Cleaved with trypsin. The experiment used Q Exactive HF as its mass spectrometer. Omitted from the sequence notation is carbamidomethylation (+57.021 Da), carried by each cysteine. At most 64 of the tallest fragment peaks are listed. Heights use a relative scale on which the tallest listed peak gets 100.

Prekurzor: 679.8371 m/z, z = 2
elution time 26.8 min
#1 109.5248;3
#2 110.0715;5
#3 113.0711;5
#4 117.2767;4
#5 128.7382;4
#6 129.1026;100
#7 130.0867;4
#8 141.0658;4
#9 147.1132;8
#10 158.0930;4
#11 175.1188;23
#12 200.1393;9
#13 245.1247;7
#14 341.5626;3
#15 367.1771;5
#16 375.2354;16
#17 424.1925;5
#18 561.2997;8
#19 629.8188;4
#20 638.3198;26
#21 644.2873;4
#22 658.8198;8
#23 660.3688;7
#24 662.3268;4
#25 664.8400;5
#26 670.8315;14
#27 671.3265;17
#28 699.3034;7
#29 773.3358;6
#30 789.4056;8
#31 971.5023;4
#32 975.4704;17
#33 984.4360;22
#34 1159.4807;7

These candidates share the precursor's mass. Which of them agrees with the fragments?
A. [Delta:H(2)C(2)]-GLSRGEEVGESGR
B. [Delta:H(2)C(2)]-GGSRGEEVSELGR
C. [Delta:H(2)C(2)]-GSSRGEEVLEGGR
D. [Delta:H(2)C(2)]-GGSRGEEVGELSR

(D)
In terms of matched b and y ions, the counts are 3 for A, 8 for B, 2 for C and 10 for D.

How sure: 0.90
Labelled peaks: 175.1188 is y1, 375.2354 is y3, 561.2997 is y5, 660.3688 is y6, 789.4056 is y7, 975.4704 is y9, 638.3198 is y12 2+, 141.0658 is b2, 699.3034 is b7, 984.4360 is b10, 158.0930 is y1-NH3, 245.1247 is y2-NH3, 367.1771 is b4-NH3, 424.1925 is b5-NH3, 113.0711 is a2, 670.8315 is precursor-H2O 2+, 671.3265 is precursor-NH3 2+